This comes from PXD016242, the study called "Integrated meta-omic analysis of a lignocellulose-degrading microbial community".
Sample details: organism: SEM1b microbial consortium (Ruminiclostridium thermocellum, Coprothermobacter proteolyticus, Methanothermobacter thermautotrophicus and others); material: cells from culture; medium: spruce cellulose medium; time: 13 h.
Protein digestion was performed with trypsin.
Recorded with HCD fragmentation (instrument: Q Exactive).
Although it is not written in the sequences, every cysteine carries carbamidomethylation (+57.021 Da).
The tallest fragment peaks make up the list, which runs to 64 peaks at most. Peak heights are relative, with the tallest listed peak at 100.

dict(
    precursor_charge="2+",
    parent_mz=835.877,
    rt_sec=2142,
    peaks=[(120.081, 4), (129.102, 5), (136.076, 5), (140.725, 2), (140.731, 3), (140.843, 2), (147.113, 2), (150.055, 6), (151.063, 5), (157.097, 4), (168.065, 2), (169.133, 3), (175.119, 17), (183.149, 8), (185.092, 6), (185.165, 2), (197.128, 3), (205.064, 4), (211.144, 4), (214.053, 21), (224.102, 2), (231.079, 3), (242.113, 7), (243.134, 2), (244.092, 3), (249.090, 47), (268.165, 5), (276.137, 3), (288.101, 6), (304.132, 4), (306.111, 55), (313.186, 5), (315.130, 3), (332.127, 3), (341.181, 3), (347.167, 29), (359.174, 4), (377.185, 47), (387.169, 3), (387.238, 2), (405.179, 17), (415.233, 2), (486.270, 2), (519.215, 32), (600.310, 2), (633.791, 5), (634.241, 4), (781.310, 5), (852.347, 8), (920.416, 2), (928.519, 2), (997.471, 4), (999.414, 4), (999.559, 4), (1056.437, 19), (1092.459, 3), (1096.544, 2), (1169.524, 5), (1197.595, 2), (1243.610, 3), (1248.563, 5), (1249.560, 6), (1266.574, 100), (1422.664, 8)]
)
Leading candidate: TM(ox)GVPLGFAFDGDGDR
Posterior probability: 99%
Bonds covered: 12 of 15
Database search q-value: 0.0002
Source protein: Phosphoglucosamine mutase (glmM, B5Y9E8)
Taxon: Coprothermobacter proteolyticus
Order taken from the database: T1-M2, G12-D13, G14-D15
What each peak is: 175.119 (y1), 347.167 (y3), 519.215 (y5), 634.241 (y6), 781.310 (y7), 852.347 (y8), 999.414 (y9), 1056.437 (y10), 1169.524 (y11), 1266.574 (y12), 633.791 (y12 2+), 1422.664 (y14), 249.090 (b2), 306.111 (b3), 405.179 (b4), 1248.563 (y12-H2O), 185.092 (b2-CH4SO), 231.079 (b2-H2O), 242.113 (b3-CH4SO), 288.101 (b3-H2O), 341.181 (b4-CH4SO), 387.169 (b4-H2O), 377.185 (a4), 129.102 (internal GV-CO), 157.097 (internal GV), 169.133 (internal VP-CO), 183.149 (internal PL-CO), 197.128 (internal VP), 205.064 (internal M(ox)G), 211.144 (internal PL), 268.165 (internal PLG), 304.132 (internal M(ox)GV), 415.233 (internal PLGF), 486.270 (internal PLGFA), 120.081 (immonium F), 1249.560 (y12-H2O iso1)